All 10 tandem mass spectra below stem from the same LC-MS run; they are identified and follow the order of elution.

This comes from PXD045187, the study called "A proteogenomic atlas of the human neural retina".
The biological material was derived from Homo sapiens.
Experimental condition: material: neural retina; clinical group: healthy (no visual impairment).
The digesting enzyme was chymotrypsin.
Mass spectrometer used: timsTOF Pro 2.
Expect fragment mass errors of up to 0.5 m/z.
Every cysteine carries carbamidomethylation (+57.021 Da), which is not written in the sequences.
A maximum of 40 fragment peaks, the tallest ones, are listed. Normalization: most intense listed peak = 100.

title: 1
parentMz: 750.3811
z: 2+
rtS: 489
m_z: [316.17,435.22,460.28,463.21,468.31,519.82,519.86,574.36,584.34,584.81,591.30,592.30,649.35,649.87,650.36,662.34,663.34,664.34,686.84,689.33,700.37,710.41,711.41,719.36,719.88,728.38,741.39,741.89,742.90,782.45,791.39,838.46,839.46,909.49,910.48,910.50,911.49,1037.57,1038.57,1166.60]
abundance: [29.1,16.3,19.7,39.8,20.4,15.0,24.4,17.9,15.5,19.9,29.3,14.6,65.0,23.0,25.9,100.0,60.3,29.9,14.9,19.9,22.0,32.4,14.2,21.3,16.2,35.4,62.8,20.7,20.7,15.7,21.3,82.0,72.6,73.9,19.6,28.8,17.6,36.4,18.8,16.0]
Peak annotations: 460.28 y_5, 710.41 y_7 +HL, 838.46 y_9 +GA, 909.49 y_10 +A, 1037.57 y_11 +K, 1166.60 y_12 +E, 649.35 y_13^2+ +M, 463.21 b_4, 591.30 b_5 +K, 662.34 b_6 +A, 719.36 b_7 +G, 584.81 b_11^2+, 316.17 b_3-18, 574.36 b_5-17, 435.22 a_4, 741.39 prec-18^2+, 592.30 b_5 M+1, 711.41 y_7 M+1, 910.48 y_10 M+1, 1038.57 y_11 M+1
Likeliest peptide: TTMEKAGAHLQGGAK (very high)
Mods: none
Molecular formula: C62H106N20O21S
Mass error: -5.7 ppm
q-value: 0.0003
Source protein: Glyceraldehyde-3-phosphate dehydrogenase (GAPDH, P04406)
Residues: 103-117
Specificity: one end was not made by the enzyme

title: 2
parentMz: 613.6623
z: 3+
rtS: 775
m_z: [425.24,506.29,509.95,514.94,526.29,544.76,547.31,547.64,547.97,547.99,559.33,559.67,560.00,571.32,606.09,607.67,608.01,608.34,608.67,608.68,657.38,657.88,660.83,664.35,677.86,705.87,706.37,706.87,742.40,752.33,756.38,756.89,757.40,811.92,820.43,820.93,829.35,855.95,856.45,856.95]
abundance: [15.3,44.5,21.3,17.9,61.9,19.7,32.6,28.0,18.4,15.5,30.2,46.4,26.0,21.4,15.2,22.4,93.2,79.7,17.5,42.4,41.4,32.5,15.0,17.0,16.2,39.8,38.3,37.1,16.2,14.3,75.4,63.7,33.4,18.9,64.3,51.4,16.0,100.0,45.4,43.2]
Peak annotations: 425.24 y_3 +SRY, 526.29 y_4 +T, 742.40 y_6 +TD, 506.29 y_8^2+ +RL, 705.87 y_13^2+, 756.38 y_14^2+ +T, 820.43 y_15^2+ +K, 855.95 y_16^2+ +A, 657.38 b_13^2+, 829.35 b_16^2+ +TSR, 608.01 prec-18^3+
Likeliest peptide: KAKTGGAVDRLTDTSRY (very high)
Mods: none
Molecular formula: C77H131N25O27
Mass error: +0.2 ppm
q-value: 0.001
Source protein: Tubulin polymerization-promoting protein family member 3 (TPPP3, Q9BW30)
Residues: 115-131
Specificity: one end was not made by the enzyme

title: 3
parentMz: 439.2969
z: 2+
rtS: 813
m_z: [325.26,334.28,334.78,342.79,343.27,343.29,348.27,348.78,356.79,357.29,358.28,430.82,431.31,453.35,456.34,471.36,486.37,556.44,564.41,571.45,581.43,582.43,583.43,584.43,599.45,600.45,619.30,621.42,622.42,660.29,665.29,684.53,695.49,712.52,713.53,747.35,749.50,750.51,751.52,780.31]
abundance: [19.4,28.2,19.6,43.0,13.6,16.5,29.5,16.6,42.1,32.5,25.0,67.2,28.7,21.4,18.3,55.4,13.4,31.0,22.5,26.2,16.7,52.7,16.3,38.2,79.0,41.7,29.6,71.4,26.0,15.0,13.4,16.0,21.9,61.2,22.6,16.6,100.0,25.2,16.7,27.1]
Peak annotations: 621.42 y_5, 749.50 y_6 +K, 358.28 b_3 +KKT, 486.37 b_4 +K, 599.45 b_5 +I, 712.52 b_6 +I, 356.79 b_6^2+, 581.43 b_5-18, 582.43 b_5-17, 695.49 b_6-17, 571.45 a_5, 684.53 a_6, 583.43 b_5-17 M+1, 600.45 b_5 M+1, 622.42 y_5 M+1, 713.53 b_6 M+1, 750.51 y_6 M+1
Likeliest peptide: KKTKIIF (very high)
Mods: none
Molecular formula: C43H76N10O9
Mass error: -0.5 ppm
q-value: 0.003
Source protein: Adenylate kinase isoenzyme 1 (AK1, P00568)
Residues: 6-12

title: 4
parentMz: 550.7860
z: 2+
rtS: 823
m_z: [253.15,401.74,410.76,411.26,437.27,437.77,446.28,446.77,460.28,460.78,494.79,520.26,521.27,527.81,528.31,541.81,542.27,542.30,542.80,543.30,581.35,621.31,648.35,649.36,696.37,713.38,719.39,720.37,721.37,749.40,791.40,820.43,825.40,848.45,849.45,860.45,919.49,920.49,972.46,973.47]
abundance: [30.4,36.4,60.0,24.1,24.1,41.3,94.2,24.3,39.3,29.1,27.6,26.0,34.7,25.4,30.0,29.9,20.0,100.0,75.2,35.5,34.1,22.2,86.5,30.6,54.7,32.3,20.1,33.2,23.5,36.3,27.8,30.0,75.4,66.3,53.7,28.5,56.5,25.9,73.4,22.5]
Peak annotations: 253.15 y_2 +AY, 581.35 y_5 +KTV, 696.37 y_6 +D, 825.40 y_7 +E, 972.46 y_8 +F, 520.26 b_4, 648.35 b_5 +K, 749.40 b_6 +T, 848.45 b_7 +V, 919.49 b_8 +A, 460.28 b_8^2+, 541.81 prec-18^2+, 649.36 b_5 M+1, 920.49 b_8 M+1, 973.47 y_8 M+1
Likeliest peptide: KFEDKTVAY (very high)
Mods: none
Molecular formula: C51H77N11O16
Mass error: +2.2 ppm
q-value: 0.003
Source protein: Protein disulfide-isomerase A3 (PDIA3, P30101)
Residues: 214-222
Specificity: one end was not made by the enzyme

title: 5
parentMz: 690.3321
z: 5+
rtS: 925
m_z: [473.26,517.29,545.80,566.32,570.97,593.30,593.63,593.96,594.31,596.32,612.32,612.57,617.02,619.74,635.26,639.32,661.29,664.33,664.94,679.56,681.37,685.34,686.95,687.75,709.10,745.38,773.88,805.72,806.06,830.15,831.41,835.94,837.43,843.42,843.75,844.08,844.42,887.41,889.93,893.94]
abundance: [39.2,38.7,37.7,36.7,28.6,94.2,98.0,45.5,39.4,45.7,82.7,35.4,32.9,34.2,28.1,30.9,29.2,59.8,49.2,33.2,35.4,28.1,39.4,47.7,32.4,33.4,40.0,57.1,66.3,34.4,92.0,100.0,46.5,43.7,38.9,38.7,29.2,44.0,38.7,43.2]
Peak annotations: 745.38 y_6, 473.26 b_5, 661.29 b_7 +MG, 686.95 prec-18^5+
Likeliest peptide: GATKDMGKMLGGEEEKDPDAQKKEEERQEAL (high)
Mods: none
Molecular formula: C141H235N41O55S2
Mass error: -1.5 ppm
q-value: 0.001
Source protein: Complexin-2 (CPLX2, Q6PUV4)
Residues: 11-41
Specificity: one end was not made by the enzyme

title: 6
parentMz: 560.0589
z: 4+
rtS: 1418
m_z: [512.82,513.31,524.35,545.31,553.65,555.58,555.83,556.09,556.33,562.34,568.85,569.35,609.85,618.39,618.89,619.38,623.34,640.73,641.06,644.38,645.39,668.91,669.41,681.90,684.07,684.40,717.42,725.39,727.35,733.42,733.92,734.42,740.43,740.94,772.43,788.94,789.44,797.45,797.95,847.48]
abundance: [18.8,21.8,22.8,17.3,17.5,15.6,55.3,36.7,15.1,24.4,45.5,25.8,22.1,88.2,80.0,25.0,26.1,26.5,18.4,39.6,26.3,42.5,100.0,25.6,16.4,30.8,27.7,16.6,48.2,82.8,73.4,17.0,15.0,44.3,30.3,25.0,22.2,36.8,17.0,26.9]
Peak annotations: 568.85 y_9^2+, 618.39 y_10^2+ +V, 668.91 y_11^2+ +T, 733.42 y_12^2+ +E, 797.45 y_13^2+ +Q, 545.31 b_5, 644.38 b_6 +V, 772.43 b_7 +Q, 555.83 prec-18^4+
Likeliest peptide: STEKVVQETVLVEERRVVH (very high)
Mods: none
Molecular formula: C96H165N29O32
Mass error: -4.9 ppm
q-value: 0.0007
Source protein: Band 4.1-like protein 3 (EPB41L3, Q9Y2J2)
Residues: 847-865
Specificity: one end was not made by the enzyme

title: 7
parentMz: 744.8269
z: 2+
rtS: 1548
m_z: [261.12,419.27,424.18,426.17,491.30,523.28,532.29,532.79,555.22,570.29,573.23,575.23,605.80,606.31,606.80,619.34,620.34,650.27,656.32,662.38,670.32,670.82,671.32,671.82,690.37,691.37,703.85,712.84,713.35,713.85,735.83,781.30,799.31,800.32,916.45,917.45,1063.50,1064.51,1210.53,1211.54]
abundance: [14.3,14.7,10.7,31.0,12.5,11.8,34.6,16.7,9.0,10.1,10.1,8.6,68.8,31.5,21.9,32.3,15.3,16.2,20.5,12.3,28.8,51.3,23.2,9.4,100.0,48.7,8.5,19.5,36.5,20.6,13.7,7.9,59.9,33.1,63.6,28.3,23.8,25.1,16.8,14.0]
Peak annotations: 426.17 y_3 +M(ox)EM, 573.23 y_4 +F, 799.31 y_6 +PE, 419.27 b_4, 619.34 b_6 +AE, 690.37 b_7 +A, 916.45 b_9 +PE, 1063.50 b_10 +F, 532.29 b_10^2+, 1210.53 b_11 +M(ox), 605.80 b_11^2+, 670.32 b_12^2+ +E, 261.12 y_2-18, 555.22 y_4-18, 781.30 y_6-18, 662.38 a_7, 735.83 prec-18^2+, 620.34 b_6 M+1, 691.37 b_7 M+1, 800.32 y_6 M+1, 917.45 b_9 M+1, 1211.54 b_11 M+1
Likeliest peptide: APIHAEAPEFM(ox)EM (very high)
Mods: oxidation on M11
Molecular formula: C65H97N15O21S2
Mass error: -2.2 ppm
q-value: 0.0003
Source protein: ATP synthase F(1) complex subunit beta, mitochondrial (ATP5F1B, P06576)
Residues: 164-176
Specificity: one end was not made by the enzyme

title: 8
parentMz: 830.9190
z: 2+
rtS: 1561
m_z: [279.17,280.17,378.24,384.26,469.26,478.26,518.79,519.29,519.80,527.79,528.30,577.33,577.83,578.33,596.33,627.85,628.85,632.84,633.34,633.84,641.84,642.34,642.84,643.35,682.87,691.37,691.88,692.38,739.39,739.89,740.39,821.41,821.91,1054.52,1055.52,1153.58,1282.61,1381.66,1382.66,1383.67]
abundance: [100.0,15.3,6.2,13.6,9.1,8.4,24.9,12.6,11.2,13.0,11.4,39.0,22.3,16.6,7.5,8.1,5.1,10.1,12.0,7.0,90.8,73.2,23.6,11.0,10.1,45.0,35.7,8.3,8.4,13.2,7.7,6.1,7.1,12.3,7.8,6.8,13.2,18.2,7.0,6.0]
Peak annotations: 279.17 y_2 +PY, 378.24 y_3 +V, 384.26 b_3 +RIN, 596.33 b_5 +PD, 740.39 b_7 +GS, 478.26 b_9^2+ +QS, 1054.52 b_10 +V, 527.79 b_10^2+, 1153.58 b_11 +V, 577.33 b_11^2+, 1282.61 b_12 +E, 641.84 b_12^2+, 1381.66 b_13 +V, 691.37 b_13^2+, 739.89 b_14^2+ +P, 821.41 prec-18^2+, 1055.52 b_10 M+1, 1382.66 b_13 M+1
Likeliest peptide: RINPDGSQSVVEVPY as its M+1 isotope (very high)
Mods: none
Molecular formula: C72H114N20O25
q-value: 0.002
Source protein: Protein canopy homolog 2 (CNPY2, Q9Y2B0)
Residues: 57-71

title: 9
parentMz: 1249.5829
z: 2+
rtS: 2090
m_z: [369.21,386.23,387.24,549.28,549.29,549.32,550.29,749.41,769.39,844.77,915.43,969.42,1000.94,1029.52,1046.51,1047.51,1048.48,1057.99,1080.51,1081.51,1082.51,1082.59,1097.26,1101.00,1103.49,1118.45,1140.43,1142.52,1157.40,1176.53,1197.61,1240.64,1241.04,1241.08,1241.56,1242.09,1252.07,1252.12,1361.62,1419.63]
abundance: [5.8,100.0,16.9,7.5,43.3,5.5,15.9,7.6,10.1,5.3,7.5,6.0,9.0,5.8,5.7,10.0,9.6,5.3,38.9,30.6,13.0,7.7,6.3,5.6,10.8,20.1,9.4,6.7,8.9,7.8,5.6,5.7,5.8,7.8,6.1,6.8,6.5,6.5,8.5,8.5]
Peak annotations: 386.23 y_4, 549.29 y_5 +Y, 749.41 y_7 +SL, 1046.51 b_9, 1361.62 b_12 +SEV, 369.21 y_4-17, 1029.52 b_9-17, 1240.64 prec-18^2+, 387.24 y_4 M+1
Likeliest peptide: ETKMDLVQTSEVMQESLYPAAQ (high)
Mods: none
Molecular formula: C106H172N26O39S2
Mass error: -8.2 ppm
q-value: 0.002
Source protein: Reticulon-4 (RTN4, Q9NQC3)
Residues: 574-595
Specificity: one end was not made by the enzyme

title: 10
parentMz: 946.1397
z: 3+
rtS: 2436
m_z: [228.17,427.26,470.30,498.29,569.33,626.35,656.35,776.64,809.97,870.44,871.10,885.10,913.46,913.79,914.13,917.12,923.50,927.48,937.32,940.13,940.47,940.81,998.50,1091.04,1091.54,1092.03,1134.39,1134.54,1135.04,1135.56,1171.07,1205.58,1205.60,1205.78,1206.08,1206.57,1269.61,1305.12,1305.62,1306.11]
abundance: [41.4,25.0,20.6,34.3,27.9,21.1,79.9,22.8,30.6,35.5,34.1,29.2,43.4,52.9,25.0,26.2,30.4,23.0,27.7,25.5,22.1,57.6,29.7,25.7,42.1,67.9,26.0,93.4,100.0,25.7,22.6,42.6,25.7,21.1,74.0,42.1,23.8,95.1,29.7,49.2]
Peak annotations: 998.50 y_18^2+, 1091.54 y_20^2+ +GE, 1135.04 y_21^2+ +S, 1206.08 y_23^2+ +AA, 1269.61 y_24^2+ +Q, 1305.12 y_25^2+ +A, 870.44 y_25^3+, 913.46 y_26^3+ +Q, 228.17 b_2 +VQ, 427.26 b_4 +AQ, 498.29 b_5 +A, 569.33 b_6 +A, 656.35 b_7 +S, 940.81 b_19^2+
Likeliest peptide: VQAQAASGEELAVAVAERVQEKDSGFF (high)
Mods: none
Molecular formula: C123H194N34O43
Mass error: -2.3 ppm
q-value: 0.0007
Source protein: Retinaldehyde-binding protein 1 (RLBP1, P12271)
Residues: 70-96
Specificity: one end was not made by the enzyme